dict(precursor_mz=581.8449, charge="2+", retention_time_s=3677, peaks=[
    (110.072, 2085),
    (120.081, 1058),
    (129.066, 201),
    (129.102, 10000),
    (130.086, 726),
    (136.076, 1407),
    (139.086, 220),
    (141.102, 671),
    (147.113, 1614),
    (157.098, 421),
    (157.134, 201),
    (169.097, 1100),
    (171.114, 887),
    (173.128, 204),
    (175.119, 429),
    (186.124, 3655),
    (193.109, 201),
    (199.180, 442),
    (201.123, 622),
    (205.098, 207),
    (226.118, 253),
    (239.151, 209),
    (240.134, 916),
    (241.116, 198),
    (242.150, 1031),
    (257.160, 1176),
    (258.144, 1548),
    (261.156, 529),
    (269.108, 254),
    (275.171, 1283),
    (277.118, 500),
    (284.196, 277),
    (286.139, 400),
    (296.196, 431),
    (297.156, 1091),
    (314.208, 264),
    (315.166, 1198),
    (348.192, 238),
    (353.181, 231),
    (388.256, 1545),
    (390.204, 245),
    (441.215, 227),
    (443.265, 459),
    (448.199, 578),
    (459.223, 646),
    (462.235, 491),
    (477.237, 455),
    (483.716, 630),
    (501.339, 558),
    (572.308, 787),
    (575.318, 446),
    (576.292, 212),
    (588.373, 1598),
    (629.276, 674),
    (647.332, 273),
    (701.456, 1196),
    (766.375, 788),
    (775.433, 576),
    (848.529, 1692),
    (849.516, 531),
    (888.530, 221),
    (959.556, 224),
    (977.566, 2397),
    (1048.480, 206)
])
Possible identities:
1. GKEFLSIIQK (almost certain, 99%)
Elemental formula: C54H91N13O15; Monoisotopic mass: 1161.6758 Da; Bond coverage: 8 of 9; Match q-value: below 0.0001; Protein match: Phosphoserine aminotransferase (A0A3Q7F688); Neutral mass: 1161.675 Da; Residues whose order the peaks leave open: G1-K2
Labelled peaks: 120.081 is imm. F, 129.102 is y1-18, 130.086 is y1-17, 147.113 is y1, 169.097 is b2-17, 173.128 is int(LS-28), 186.124 is b2, 201.123 is int(LS), 242.150 is int(IQ), 257.160 is y2-18, 258.144 is y2-17, 275.171 is y2, 277.118 is int(EF), 296.196 is int(LSI-18), 297.156 is b3-18, 314.208 is int(LSI), 315.166 is b3, 348.192 is int(FLS), 388.256 is y3, 390.204 is int(EFL), 462.235 is b4, 477.237 is int(EFLS), 501.339 is y4, 575.318 is b5, 588.373 is y5, 701.456 is y6, 775.433 is b7, 848.529 is y7, 959.556 is y8-18, 977.566 is y8

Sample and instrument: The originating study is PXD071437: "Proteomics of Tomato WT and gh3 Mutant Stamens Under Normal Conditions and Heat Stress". Source organism: Solanum lycopersicum. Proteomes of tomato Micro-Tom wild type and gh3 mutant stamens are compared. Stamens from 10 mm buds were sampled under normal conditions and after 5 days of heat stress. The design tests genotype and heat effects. The sample: strain: Micro-Tom; material: stamens from 10 mm floral buds. Protein digestion was performed with trypsin. The instrument used was Q Exactive.